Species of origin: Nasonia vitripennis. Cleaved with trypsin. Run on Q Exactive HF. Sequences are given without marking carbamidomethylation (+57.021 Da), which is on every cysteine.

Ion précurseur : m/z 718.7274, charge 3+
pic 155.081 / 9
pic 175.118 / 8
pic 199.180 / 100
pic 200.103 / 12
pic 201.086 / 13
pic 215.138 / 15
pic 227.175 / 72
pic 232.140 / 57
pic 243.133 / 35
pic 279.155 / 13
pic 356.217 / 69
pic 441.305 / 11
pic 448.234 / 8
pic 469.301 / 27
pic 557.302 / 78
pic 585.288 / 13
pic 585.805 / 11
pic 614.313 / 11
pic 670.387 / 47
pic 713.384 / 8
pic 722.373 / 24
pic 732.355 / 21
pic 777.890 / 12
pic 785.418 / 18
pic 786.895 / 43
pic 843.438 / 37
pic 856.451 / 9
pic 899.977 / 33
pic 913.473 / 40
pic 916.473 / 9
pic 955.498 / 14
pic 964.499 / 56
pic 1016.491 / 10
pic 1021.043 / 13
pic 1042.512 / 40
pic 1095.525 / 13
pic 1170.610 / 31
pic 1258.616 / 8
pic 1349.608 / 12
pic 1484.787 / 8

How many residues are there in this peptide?
The peptide has 20 residues.

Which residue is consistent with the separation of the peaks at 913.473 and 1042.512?
A gap of 129.039 fits glutamate (E), residue mass 129.043.

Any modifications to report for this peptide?
Negative.

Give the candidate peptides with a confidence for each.
ILELIESSVKEGADLPLDGR
Chance of being right: 99%

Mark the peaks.
a2 at 199.180, y5 at 557.302, b2 at 227.175, b3 at 356.217, y2 at 232.140, y18^2 at 964.499, y6 at 670.387, y15^2 at 786.895, y10 at 1042.512, y9 at 913.473, y16^2 at 843.438, int LE at 243.133, y17^2 at 899.977, y11 at 1170.610, b4 at 469.301, y14^2 at 722.373, y7 at 785.418, int LE-CO at 215.138, y18-H2O^2 at 955.498, y5^2 at 279.155, y19^2 at 1021.043, y15-H2O^2 at 777.890, a4 at 441.305, y11^2 at 585.805, y8 at 856.451, y1 at 175.118, y9-H2O^2 at 448.234, b14 at 1484.787

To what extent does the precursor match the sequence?
Theoretical m/z = 718.7266, thus error = +1.1 ppm.

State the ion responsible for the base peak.
Assignment for m/z 199.180: a2, i.e. the first 2 residues (IL), charge 1+, minus CO.

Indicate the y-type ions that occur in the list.
y1, y2, y5, y6, y7, y8, y9, y10, y11, y14, y15, y16, y17, y18 and y19.